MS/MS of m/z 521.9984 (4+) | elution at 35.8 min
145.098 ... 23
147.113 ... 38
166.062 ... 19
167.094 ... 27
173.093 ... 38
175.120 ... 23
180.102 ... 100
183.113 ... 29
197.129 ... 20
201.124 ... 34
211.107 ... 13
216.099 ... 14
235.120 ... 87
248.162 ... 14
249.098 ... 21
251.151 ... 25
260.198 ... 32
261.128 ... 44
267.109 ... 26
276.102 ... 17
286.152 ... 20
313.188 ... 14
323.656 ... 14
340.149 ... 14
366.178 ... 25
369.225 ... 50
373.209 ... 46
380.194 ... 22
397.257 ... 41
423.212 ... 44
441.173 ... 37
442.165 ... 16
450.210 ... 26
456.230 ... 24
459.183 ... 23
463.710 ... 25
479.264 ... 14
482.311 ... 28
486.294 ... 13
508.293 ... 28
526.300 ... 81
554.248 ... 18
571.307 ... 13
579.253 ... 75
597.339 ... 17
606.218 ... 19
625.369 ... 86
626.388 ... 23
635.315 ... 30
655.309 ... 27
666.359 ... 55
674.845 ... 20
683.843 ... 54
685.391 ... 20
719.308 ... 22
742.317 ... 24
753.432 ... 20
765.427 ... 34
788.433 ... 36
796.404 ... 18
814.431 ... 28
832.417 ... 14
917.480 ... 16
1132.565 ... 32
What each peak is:
y1	147.11
b2-64	197.13
y2	260.20
b2	261.13
y5^2	313.19
internal VEH	366.18
internal EHL	380.19
y3	397.26
internal PHSQ	450.21
y11^3	456.23
internal QNTD	459.18
internal VEHL	479.26
y4-18	508.29
y4	526.30
internal PHSQE	579.25
y5	625.37
y10^2	635.32
b6-64	655.31
y11^2	683.84
b6	719.31
internal PHSQEY	742.32
y6	788.43
y7	917.48
y9	1132.57
ID: IM[+15.9949]QNTDPHSQEYVEHLK
Probability: 99%
Elemental formula: C89H137N25O31S | Theoretical neutral mass: 2083.9633 Da | Error: +0.6 ppm | Matched intensity: 43% | Bond coverage: 11 of 16 | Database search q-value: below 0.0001 | Measured neutral mass: 2083.964 Da | Stretches of unproven order: I1-M2, Q3-D6, S9-Q10

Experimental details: Material from Homo sapiens was analysed. Experimental condition: time: 7 h; method: label-free. The protease here was trypsin. Fragmentation method: HCD.